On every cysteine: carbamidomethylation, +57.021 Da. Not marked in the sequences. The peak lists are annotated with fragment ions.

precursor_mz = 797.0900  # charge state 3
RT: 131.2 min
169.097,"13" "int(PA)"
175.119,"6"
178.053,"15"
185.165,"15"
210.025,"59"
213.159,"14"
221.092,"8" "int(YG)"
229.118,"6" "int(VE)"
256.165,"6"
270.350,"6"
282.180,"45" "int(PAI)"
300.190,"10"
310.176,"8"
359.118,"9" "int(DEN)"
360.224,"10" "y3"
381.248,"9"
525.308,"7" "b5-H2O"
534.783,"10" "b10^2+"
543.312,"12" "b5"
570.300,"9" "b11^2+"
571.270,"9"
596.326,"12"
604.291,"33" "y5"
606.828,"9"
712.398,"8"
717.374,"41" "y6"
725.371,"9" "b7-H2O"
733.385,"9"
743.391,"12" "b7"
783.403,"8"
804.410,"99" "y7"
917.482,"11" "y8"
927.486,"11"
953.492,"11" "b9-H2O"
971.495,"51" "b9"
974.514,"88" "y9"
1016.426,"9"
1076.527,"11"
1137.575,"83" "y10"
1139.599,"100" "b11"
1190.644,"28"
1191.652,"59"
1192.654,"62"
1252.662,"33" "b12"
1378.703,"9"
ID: KVESVAELDPAIYGLSLDENVK
P(correct): 99%
Runners-up: nothing close
PTMs: none
Calculated mass: 2388.2424 Da
Mass error: +2.4 ppm
Source protein: Probable 2-oxoadipate dehydrogenase complex component E1 homolog (ogdh-2, Q23629)
Location: 79-100
Protein's organism: Caenorhabditis elegans
Measured neutral mass: 2388.248 Da

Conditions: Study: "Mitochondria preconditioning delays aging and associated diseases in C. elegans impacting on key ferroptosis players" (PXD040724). Sample source (organism): Caenorhabditis elegans. The sample: material: whole worms; extract: tryptic digest of worm lysate. Protease for the digest: trypsin. The data come from Q Exactive.